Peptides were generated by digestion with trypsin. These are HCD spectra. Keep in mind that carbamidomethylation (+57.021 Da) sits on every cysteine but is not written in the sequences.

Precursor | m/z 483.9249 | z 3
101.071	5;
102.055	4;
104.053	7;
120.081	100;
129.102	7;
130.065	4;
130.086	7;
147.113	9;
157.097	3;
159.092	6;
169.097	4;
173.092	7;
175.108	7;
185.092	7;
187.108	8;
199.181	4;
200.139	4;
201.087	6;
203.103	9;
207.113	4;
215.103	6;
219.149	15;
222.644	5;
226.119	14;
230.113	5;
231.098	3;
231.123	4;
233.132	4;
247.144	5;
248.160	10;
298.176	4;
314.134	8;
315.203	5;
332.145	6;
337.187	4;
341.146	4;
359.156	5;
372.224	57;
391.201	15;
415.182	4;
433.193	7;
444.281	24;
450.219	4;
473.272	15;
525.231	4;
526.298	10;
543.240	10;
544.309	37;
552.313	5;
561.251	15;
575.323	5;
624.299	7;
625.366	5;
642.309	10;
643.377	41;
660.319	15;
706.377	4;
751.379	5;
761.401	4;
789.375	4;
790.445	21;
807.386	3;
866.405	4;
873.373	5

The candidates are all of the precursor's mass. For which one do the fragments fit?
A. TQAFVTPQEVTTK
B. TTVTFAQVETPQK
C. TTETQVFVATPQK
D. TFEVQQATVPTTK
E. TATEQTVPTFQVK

C - TTETQVFVATPQK. Matched b and y ions stand at 5 for A, 4 for B, 12 for C, 3 for D and 2 for E.

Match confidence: 99%
Fragment annotation: 147.113 [y1+] | 372.224 [y3+] | 473.272 [y4+] | 544.309 [y5+] | 643.377 [y6+] | 790.445 [y7+] | 203.103 [b2+] | 332.145 [b3+] | 433.193 [b4+] | 561.251 [b5+] | 660.319 [b6+] | 807.386 [b7+] | 129.102 [y1-H2O+] | 130.086 [y1-NH3+] | 526.298 [y5-H2O+] | 625.366 [y6-H2O+] | 185.092 [b2-H2O+] | 314.134 [b3-H2O+] | 415.182 [b4-H2O+] | 543.240 [b5-H2O+] | 642.309 [b6-H2O+] | 789.375 [b7-H2O+] | 175.108 [a2+] | 173.092 [internal-AT] | 219.149 [internal-VF-CO] | 226.119 [internal-PQ] | 230.113 [internal-TQ] | 231.098 [internal-TE] | 247.144 [internal-VF] | 341.146 [internal-ETQ-H2O] | 359.156 [internal-ETQ] | 101.071 [Imm-Q] | 102.055 [Imm-E] | 120.081 [Imm-F]